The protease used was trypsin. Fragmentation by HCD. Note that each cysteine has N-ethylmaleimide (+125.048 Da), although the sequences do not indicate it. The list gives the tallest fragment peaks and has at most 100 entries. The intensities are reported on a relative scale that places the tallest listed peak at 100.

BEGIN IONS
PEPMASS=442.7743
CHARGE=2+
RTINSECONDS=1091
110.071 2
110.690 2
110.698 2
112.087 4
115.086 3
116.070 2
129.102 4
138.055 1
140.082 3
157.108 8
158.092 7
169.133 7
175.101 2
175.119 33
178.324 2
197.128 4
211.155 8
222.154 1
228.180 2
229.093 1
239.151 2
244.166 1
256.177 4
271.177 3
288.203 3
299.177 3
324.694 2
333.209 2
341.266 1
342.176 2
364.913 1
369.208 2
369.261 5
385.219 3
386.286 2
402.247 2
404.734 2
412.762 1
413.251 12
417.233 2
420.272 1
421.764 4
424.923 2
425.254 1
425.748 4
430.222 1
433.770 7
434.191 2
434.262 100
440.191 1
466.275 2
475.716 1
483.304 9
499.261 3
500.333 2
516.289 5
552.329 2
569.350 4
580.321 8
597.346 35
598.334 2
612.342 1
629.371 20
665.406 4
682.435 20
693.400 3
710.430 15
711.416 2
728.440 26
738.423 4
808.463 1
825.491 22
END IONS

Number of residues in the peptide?
A total of 7 residues.

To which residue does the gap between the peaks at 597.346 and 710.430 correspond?
They sit 113.084 apart, and that matches leucine or isoleucine (L/I) (residue mass 113.084).

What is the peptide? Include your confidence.
RVINNIR
Posterior probability: 0.95

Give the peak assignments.
ion	m/z
imm R-NH3	112.087
y1-H2O	157.108
y1-NH3	158.092
y1	175.119
a2	228.180
int NN	229.093
b2-NH3	239.151
b2	256.177
y2-NH3	271.177
y2	288.203
b5 2+	299.177
a3	341.266
int INN	342.176
b3	369.261
y3-NH3	385.219
y3	402.247
parent-H2O 2+	433.770
parent-NH3 2+	434.262
b4-NH3	466.275
b4	483.304
y4-NH3	499.261
y4	516.289
a5	569.350
b5-NH3	580.321
b5	597.346
y5-NH3	612.342
y5	629.371
a6	682.435
b6-NH3	693.400
b6	710.430
y6-NH3	711.416
y6	728.440

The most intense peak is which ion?
m/z 434.262 = parent-NH3 2+; the whole peptide after loss of ammonia.

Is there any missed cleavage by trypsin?
Missed cleavages: 1; C-terminal to R1.

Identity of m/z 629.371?
m/z 629.371 is due to y5, that is, the last 5 residues (INNIR), charge 1+.

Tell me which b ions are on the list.
b2, b3, b4, b5 and b6.